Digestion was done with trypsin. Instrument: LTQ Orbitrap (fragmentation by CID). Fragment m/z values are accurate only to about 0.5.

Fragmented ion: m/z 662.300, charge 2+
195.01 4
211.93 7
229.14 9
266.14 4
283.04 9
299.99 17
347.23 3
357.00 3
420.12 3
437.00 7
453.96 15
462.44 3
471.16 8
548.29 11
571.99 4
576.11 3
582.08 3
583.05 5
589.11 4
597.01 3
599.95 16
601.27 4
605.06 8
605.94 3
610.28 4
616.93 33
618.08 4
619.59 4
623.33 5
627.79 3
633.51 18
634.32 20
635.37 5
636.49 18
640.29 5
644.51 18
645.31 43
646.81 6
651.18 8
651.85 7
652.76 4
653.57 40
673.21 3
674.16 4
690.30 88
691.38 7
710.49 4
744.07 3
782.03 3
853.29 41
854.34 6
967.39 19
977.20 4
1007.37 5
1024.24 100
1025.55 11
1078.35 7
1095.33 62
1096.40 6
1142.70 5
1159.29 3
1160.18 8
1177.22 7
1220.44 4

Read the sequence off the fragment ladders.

Precursor m/z 662.300 at 2+ works out to 1322.585 Da neutral mass.

y ions, from the C-terminus, starting at water plus a proton (19.018):
y(n) 347.23: +328.21 = an unread stretch
y(n) 576.11: +228.88 = possibly D + N, or K/Q + T
y(n) 633.51: +57.40 = G
y(n) 690.30: +56.79 = G
y(n) 853.29: +162.99 = Y
y(n) 967.39: +114.10 = N
y(n) 1024.24: +56.85 = G
y(n) 1095.33: +71.09 = A
Mass difference, last y ion to MH+: 228.26 = possibly D + L/I, or E + V, or M + P, or N + N

Reading from the N-terminal end, the b series starts at a proton (1.007):
b(n) 299.99: +298.98 = possibly L/I + W
b(n) 357.00: +57.01 = G
b(n) 471.16: +114.16 = N
b(n) 634.32: +163.16 = Y
b(n) 977.20: +342.88 = an unread stretch
Subtracting water and the last b ion from MH+: 328.38 = an unread stretch

From these steps alone: {228.26}AGNYGG{228.88}{328.21}.

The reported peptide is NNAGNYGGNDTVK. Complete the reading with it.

228.26 Da is NN, whose residues add up to 228.086.
228.88 Da is ND, whose residues add up to 229.070.
328.21 Da is TVK, whose residues add up to 328.211.
The peptide's calculated mass is 1322.585 Da.

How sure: 0.99
Peak assignments: y(3) = 347.23, y(5) = 576.11, y(6) = 633.51, y(7) = 690.30, y(8) = 853.29, y(9) = 967.39, y(10) = 1024.24, y(11) = 1095.33, y(11)²⁺ = 548.29, y(12)²⁺ = 605.06, b(3) = 299.99, b(4) = 357.00, b(5) = 471.16, b(6) = 634.32, b(10) = 977.20, y(10)-NH3 = 1007.37, b(2)-NH3 = 211.93, b(3)-NH3 = 283.04, b(5)-NH3 = 453.96, b(7)-NH3 = 674.16, b(12)-H2O = 1159.29, b(2) or y(2)-NH3 = 229.14, prec-H2O²⁺ = 653.57, b(6)+i = 635.37, y(8)+i = 854.34, y(11)+i = 1096.40